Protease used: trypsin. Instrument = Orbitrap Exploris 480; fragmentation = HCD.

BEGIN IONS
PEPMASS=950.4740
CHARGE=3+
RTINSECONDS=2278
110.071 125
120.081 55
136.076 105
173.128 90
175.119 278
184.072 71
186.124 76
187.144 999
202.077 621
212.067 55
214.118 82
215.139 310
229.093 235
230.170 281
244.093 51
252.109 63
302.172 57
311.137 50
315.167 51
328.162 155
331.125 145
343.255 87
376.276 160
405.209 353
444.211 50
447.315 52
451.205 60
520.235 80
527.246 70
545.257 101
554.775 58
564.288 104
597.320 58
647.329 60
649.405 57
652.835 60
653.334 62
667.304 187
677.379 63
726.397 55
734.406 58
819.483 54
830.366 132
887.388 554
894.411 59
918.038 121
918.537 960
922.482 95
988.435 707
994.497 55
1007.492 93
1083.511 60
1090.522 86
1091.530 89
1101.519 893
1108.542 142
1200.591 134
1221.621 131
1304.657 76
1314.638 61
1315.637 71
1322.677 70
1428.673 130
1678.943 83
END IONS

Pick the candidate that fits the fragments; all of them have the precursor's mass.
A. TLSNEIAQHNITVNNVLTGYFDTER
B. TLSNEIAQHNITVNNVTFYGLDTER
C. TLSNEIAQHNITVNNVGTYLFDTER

Choose A, TLSNEIAQHNITVNNVLTGYFDTER.

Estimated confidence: almost certain, 99%
Interpreted peaks:
* 187.144 = a(2)
* 1101.519 = y(9)
* 988.435 = y(8)
* 887.388 = y(7)
* 405.209 = y(3)
* 215.139 = b(2)
* 175.119 = y(1)
* 229.093 = internal NN
* 667.304 = y(5)
* 328.162 = internal VNN
* 331.125 = internal SNE
* 1108.542 = b(10)
* 1200.591 = y(10)
* 830.366 = y(6)
* 1221.621 = b(11)
* 1428.673 = y(12)
* 110.071 = Imm-H
* 136.076 = Imm-Y
* 545.257 = b(5)
* 922.482 = b(17)-H2O^2+
* 1091.530 = b(10)-H2O iso1
* 1090.522 = b(10)-H2O
* 214.118 = internal VN
* 520.235 = y(4)
* 1304.657 = b(12)-H2O
* 186.124 = internal VN-CO
* 1315.637 = y(11) iso1
* 1322.677 = b(12)
* 527.246 = b(5)-H2O
* 252.109 = y(4)-NH3^2+
* 653.334 = b(12)-H2O^2+ iso1
* 1314.638 = y(11)
* 652.835 = b(12)-H2O^2+
* 451.205 = internal AQHN
* 1083.511 = y(9)-H2O
* 554.775 = b(10)^2+
* 302.172 = b(3)
* 120.081 = Imm-F
* 994.497 = b(9)
* 315.167 = internal LSN
* 244.093 = internal NE
* 444.211 = internal LSNE
* 311.137 = internal YF